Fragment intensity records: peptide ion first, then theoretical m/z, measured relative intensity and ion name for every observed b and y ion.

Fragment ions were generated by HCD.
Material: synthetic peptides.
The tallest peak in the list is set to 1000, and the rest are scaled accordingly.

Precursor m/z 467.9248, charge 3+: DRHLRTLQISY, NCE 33
(182.081 500) <y1>
(269.113 240) <y2>
(272.135 30) <b2>
(339.693 20) <b5^2>
(390.217 20) <b6^2>
(446.759 140) <b7^2>
(497.290 120) <y8^2>
(510.789 1000) <b8^2>
(567.331 250) <b9^2>
(610.847 210) <b10^2>

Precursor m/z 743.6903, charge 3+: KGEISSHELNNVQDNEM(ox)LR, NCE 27
(175.119 117) <y1>
(186.124 74) <b2>
(288.203 53) <y2>
(315.166 43) <b3>
(370.190 117) <b7^2>
(428.250 53) <b4>
(434.712 479) <b8^2>
(461.208 64) <y7^2>
(491.254 245) <b9^2>
(510.743 43) <y8^2>
(548.275 532) <b10^2>
(564.281 64) <y4>
(567.764 21) <y9^2>
(602.314 43) <b6>
(605.297 1000) <b11^2>
(624.786 21) <y10^2>
(654.831 724) <b12^2>
(678.324 234) <y5>
(718.860 149) <b13^2>
(739.373 149) <b7>
(776.374 85) <b14^2>
(793.351 479) <y6>
(814.378 32) <y13^2>
(857.894 21) <y14^2>
(868.416 149) <b8>
(901.410 53) <y15^2>
(921.409 819) <y7>
(957.952 21) <y16^2>
(981.500 96) <b9>
(1020.478 149) <y8>
(1022.474 32) <y17^2>
(1050.984 117) <y18^2>
(1095.543 53) <b10>
(1134.521 74) <y9>
(1209.586 43) <b11>
(1248.564 85) <y10>
(1308.654 43) <b12>
(1361.648 21) <y11>

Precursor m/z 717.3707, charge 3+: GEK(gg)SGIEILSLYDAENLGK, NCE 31
(147.113 50) <y1>
(187.071 40) <b2>
(204.134 160) <y2>
(317.218 80) <y3>
(343.677 10) <b6^2>
(408.198 60) <b7^2>
(429.209 100) <b3>
(431.261 150) <y4>
(455.219 40) <y8^2>
(464.740 110) <b8^2>
(511.761 20) <y9^2>
(516.241 60) <b4>
(521.282 30) <b9^2>
(560.304 100) <y5>
(564.798 60) <b10^2>
(573.263 30) <b5>
(631.341 320) <y6>
(686.347 170) <b6>
(746.368 590) <y7>
(815.389 620) <b7>
(909.431 1000) <y8>
(928.473 520) <b8>
(982.520 20) <y17^2>
(1022.515 250) <y9>
(1041.557 90) <b9>
(1109.547 540) <y10>
(1128.589 100) <b10>
(1222.631 90) <y11>
(1241.674 40) <b11>

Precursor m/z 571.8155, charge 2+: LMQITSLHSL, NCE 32
(110.071 300) <H immonium>
(132.102 280) <y1>
(219.134 340) <y2>
(245.132 440) <b2>
(329.182 150) <y6^2>
(356.193 770) <y3>
(373.190 640) <b3>
(469.277 180) <y4>
(486.274 50) <b4>
(506.268 60) <b9^2>
(556.309 410) <y5>
(657.357 1000) <y6>
(770.441 720) <y7>
(898.499 550) <y8>
(1029.540 190) <y9>

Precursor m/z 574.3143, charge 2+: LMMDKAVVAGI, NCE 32
(132.102 740) <y1>
(189.123 1000) <y2>
(245.132 430) <b2>
(260.160 240) <y3>
(359.229 60) <y4>
(376.172 40) <b3>
(491.199 40) <b4>
(619.294 100) <b5>
(657.429 60) <y7>
(690.331 320) <b6>
(789.400 520) <b7>
(888.468 230) <b8>
(903.497 580) <y9>
(959.505 140) <b9>
(1016.527 120) <b10>
(1034.537 120) <y10>

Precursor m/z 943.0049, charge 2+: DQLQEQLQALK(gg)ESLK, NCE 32
(147.113 110) <y1>
(244.093 1000) <b2>
(347.229 150) <y3>
(357.177 240) <b3>
(476.271 220) <y4>
(485.235 90) <b4>
(614.278 90) <b5>
(718.409 400) <y5>
(742.337 60) <b6>
(831.493 280) <y6>
(855.421 100) <b7>
(902.531 590) <y7>
(1030.589 430) <y8>
(1054.516 100) <b9>
(1143.673 420) <y9>
(1271.732 280) <y10>
(1400.774 460) <y11>
(1528.833 90) <y12>
(1641.917 80) <y13>

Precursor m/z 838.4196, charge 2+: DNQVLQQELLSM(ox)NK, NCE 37
(147.113 40) <y1>
(230.077 480) <b2>
(261.156 250) <y2>
(358.136 1000) <b3>
(408.191 190) <y3>
(457.204 320) <b4>
(495.223 510) <y4>
(570.288 60) <b5>
(608.307 220) <y5>
(698.347 10) <b6>
(721.391 130) <y6>
(850.434 90) <y7>
(955.448 10) <b8>
(978.492 70) <y8>
(1106.551 50) <y9>
(1219.635 100) <y10>
(1318.703 20) <y11>

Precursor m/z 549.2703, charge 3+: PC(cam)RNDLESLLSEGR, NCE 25
(232.140 114) <y2>
(281.153 91) <y5^2>
(322.134 318) <b5^2>
(337.695 23) <y6^2>
(361.183 114) <y3>
(378.677 182) <b6^2>
(381.211 23) <y7^2>
(443.198 636) <b7^2>
(448.215 909) <y4>
(486.714 614) <b8^2>
(543.256 705) <b9^2>
(561.299 1000) <y5>
(599.798 136) <b10^2>
(643.262 68) <b5>
(643.314 23) <b11^2>
(674.383 159) <y6>
(694.860 23) <y12^2>
(756.346 91) <b6>
(761.415 386) <y7>
(774.875 91) <y13^2>
(885.388 136) <b7>
(890.458 114) <y8>
(972.420 114) <b8>
(1085.504 91) <b9>